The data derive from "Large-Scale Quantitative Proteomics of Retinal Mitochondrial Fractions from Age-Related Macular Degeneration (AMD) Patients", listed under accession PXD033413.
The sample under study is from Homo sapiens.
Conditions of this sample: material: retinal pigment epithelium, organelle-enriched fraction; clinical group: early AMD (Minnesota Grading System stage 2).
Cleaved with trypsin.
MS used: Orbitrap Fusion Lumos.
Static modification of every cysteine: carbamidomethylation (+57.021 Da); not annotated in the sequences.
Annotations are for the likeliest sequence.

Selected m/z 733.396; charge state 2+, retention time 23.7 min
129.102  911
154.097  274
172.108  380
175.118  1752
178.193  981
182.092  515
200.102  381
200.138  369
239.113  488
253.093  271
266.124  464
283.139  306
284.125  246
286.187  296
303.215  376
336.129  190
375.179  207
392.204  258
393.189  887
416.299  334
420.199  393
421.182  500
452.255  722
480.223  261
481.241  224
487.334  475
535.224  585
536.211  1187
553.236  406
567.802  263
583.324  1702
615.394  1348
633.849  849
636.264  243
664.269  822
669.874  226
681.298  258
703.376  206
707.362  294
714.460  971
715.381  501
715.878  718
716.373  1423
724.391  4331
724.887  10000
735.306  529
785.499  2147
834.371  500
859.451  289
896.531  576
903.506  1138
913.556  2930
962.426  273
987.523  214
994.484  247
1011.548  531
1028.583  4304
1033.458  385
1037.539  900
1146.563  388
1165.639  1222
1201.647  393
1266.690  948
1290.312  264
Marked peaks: 175.12 y1 +R, 303.22 y2 +K, 416.30 y3 +L, 487.33 y4 +A, 615.39 y5 +Q, 714.46 y6 +V, 785.50 y7 +A, 913.56 y8 +Q, 1028.58 y9 +D, 1165.64 y10 +H, 583.32 y10(2+), 1266.69 y11 +T, 633.85 y11(2+), 200.10 b2 +QA, 553.24 b5 +THD, 681.30 b6 +Q, 286.19 y2-NH3, 896.53 y8-NH3, 1011.55 y9-NH3, 182.09 b2-H2O, 283.14 b3-H2O, 284.13 b3-NH3, 420.20 b4-H2O, 421.18 b4-NH3, 535.22 b5-H2O, 536.21 b5-NH3, 664.27 b6-NH3, 735.31 b7-NH3, 834.37 b8-NH3, 962.43 b9-NH3, 172.11 a2, 724.39 p-H2O(2+), 724.89 p-NH3(2+), 239.11 TH internal, 253.09 HD internal
Putative peptide: QATHDQAVQALKR
Match probability: 0.99
Close rivals: none close
Calculated mass: 1464.7797 Da | Backbone bonds with an ion: 11 of 12 | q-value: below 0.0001 | Source protein: Beta-2-syntrophin (SNTB2, Q13425) | Position in protein: 173-185 | Protein's organism: Homo sapiens | Residues the ladder does not order: Q1-A2